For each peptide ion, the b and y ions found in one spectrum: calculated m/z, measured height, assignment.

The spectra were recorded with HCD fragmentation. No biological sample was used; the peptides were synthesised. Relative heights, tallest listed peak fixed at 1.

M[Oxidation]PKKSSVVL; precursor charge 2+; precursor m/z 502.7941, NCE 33
[
132.102;0.494 (y_1)
231.170;1.000 (y_2)
245.095;0.129 (b_2)
338.178;0.047 (b_6(2+))
373.190;0.106 (b_3)
387.713;0.706 (b_7(2+))
429.276;0.071 (y_8(2+))
437.247;0.765 (b_8(2+))
501.285;0.177 (b_4)
588.317;0.118 (b_5)
632.398;0.106 (y_6)
675.349;0.200 (b_6)
760.493;0.165 (y_7)
774.418;1.000 (b_7)
857.545;0.118 (y_8)
873.486;0.177 (b_8)
]

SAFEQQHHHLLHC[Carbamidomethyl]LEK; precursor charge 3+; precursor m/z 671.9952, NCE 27
[
147.113;0.109 (y_1)
159.076;0.152 (b_2)
276.155;0.022 (y_2)
306.145;0.098 (b_3)
525.282;0.087 (y_8(2+))
549.270;0.087 (y_4)
551.744;0.076 (b_9(2+))
593.811;0.130 (y_9(2+))
608.286;0.087 (b_10(2+))
662.341;0.239 (y_10(2+))
664.828;0.065 (b_11(2+))
686.329;0.098 (y_5)
726.370;0.130 (y_11(2+))
733.358;0.033 (b_12(2+))
790.399;0.304 (y_12(2+))
799.413;0.130 (y_6)
813.373;0.065 (b_13(2+))
854.920;0.609 (y_13(2+))
869.915;0.130 (b_14(2+))
912.497;0.098 (y_7)
928.455;1.000 (y_14(2+))
934.436;0.261 (b_15(2+))
1049.556;0.022 (y_8)
]

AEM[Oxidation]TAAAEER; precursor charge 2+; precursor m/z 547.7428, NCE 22
[
175.119;0.068 (y_1)
201.087;0.270 (b_2)
304.162;0.135 (y_2)
348.122;0.257 (b_3)
433.204;0.216 (y_3)
447.703;1.000 (y_8(2+))
449.170;0.095 (b_4)
504.241;0.311 (y_4)
512.224;0.122 (y_9(2+))
520.207;0.351 (b_5)
575.278;0.838 (y_5)
591.244;0.108 (b_6)
646.315;0.338 (y_6)
662.281;0.081 (b_7)
747.363;0.541 (y_7)
894.399;0.324 (y_8)
]

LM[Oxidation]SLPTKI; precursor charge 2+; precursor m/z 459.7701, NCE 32
[
132.102;0.068 (y_1)
229.652;0.027 (y_4(2+))
260.197;0.365 (y_2)
261.127;0.203 (b_2)
348.159;0.297 (b_3)
361.245;0.081 (y_3)
394.223;0.027 (b_7(2+))
403.228;0.081 (y_7(2+))
458.297;1.000 (y_4)
461.243;0.068 (b_4)
571.381;0.068 (y_5)
658.413;0.378 (y_6)
787.438;0.041 (b_7)
805.449;0.216 (y_7)
]

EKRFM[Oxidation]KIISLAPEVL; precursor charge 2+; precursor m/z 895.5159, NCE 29
[
132.102;0.020 (y_1)
231.170;0.100 (y_2)
360.213;0.030 (y_3)
414.246;0.030 (b_3)
457.266;1.000 (y_4)
475.268;0.020 (b_7(2+))
528.303;0.170 (y_5)
531.810;0.030 (b_8(2+))
575.326;0.040 (b_9(2+))
631.868;0.090 (b_10(2+))
641.387;0.020 (y_6)
667.387;0.440 (b_11(2+))
708.350;0.020 (b_5)
715.913;0.080 (b_12(2+))
766.947;0.050 (y_13(2+))
780.434;0.500 (b_13(2+))
829.969;0.610 (b_14(2+))
830.995;0.030 (y_14(2+))
836.445;0.040 (b_6)
949.529;0.070 (b_7)
1062.613;0.130 (b_8)
1149.645;0.030 (b_9)
1262.729;0.200 (b_10)
1333.766;0.950 (b_11)
1559.861;0.020 (b_13)
]